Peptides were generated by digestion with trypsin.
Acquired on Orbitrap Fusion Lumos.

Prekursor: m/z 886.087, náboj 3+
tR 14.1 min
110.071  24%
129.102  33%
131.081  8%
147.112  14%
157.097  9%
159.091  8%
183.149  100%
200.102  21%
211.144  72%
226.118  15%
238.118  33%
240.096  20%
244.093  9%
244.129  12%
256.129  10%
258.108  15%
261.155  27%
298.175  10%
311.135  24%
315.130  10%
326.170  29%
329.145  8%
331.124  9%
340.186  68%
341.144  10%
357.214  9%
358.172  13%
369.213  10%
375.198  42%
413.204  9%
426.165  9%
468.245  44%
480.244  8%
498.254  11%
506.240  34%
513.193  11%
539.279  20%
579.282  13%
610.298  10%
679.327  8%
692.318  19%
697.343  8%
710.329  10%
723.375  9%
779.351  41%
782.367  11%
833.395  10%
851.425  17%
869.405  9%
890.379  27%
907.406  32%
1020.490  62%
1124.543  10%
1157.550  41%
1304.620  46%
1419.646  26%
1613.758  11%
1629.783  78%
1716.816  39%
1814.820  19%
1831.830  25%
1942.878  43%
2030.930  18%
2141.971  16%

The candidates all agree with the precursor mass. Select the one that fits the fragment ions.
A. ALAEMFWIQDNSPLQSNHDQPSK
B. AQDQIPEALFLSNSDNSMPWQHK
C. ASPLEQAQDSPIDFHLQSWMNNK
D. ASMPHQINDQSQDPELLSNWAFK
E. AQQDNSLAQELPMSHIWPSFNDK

Answer: C

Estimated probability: 0.99
Explained peaks: 147.112 -> y1, 261.155 -> y2, 131.081 -> y2^2, 375.198 -> y3, 506.240 -> y4, 692.318 -> y5, 779.351 -> y6, 907.406 -> y7, 1020.490 -> y8, 1157.550 -> y9, 579.282 -> y9^2, 1304.620 -> y10, 1419.646 -> y11, 710.329 -> y11^2, 1629.783 -> y13, 1716.816 -> y14, 1831.830 -> y15, 2030.930 -> y17, 833.395 -> y21^3, 256.129 -> b3, 369.213 -> b4, 498.254 -> b5, 697.343 -> b7, 129.102 -> y1-H2O, 244.129 -> y2-NH3, 358.172 -> y3-NH3, 890.379 -> y7-NH3, 1814.820 -> y15-NH3, 1942.878 -> y16-NH3, 2141.971 -> y18-NH3, 238.118 -> b3-H2O, 480.244 -> b5-H2O, 183.149 -> int(PL-CO), 200.102 -> int(QA), 211.144 -> int(PL), 240.096 -> int(EQ-H2O), 244.093 -> int(QD), 258.108 -> int(EQ), 298.175 -> int(SPL), 311.135 -> int(EQA-H2O), 315.130 -> int(AQD), 326.170 -> int(PID), 329.145 -> int(EQA), 331.124 -> int(QDS), 340.186 -> int(PLE), 413.204 -> int(DSPI), 468.245 -> int(PLEQ), 539.279 -> int(PLEQA), 610.298 -> int(PIDFH), 110.071 -> immonium H, 159.091 -> immonium W